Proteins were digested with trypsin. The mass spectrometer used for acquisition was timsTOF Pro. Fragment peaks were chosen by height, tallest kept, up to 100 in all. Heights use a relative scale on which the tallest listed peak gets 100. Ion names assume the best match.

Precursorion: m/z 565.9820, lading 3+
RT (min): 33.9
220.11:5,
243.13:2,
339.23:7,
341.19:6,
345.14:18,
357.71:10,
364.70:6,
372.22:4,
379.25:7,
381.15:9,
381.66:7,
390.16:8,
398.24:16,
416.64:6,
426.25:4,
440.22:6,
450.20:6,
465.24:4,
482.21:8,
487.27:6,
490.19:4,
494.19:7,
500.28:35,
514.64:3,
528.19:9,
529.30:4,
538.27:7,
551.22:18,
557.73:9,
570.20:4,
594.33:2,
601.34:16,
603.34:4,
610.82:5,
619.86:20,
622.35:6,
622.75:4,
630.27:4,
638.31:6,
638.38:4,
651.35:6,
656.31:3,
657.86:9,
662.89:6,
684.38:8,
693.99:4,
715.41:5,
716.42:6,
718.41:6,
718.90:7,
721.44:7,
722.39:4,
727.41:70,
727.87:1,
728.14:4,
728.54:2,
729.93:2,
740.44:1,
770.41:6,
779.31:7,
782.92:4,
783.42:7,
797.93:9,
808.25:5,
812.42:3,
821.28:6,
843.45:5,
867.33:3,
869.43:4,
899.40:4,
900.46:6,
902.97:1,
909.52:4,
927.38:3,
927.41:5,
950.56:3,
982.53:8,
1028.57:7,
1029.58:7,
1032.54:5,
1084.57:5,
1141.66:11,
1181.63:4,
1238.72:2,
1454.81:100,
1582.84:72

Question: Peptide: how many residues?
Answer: 17 residues.

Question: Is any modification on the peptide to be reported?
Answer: The answer is no.

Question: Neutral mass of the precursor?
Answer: Applying (m/z − 1.00728) × 3 yields 1694.924 Da.

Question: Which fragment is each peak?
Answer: 1582.84 is y(16); 727.41 is y(15) 2+; 500.28 is y(5); 619.86 is y(12) 2+; 345.14 is internal-EGGT; 601.34 is y(6); 1141.66 is y(11); 357.71 is y(7) 2+; 982.53 is b(10); 1029.58 is y(10) isotope; 718.90 is y(15)-NH3 2+; 783.42 is y(16)-NH3 2+; 1028.57 is y(10); 900.46 is y(9); 440.22 is b(5)-H2O; 718.41 is y(15)-H2O 2+; 843.45 is y(8); 782.92 is y(16)-H2O 2+; 1238.72 is y(12)

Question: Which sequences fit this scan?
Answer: IEGGTPLKGEITPQGAK
Estimated confidence: 99%

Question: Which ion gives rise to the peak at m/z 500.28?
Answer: That peak, m/z 500.28, is y(5): the last 5 residues (PQGAK), charge 1+.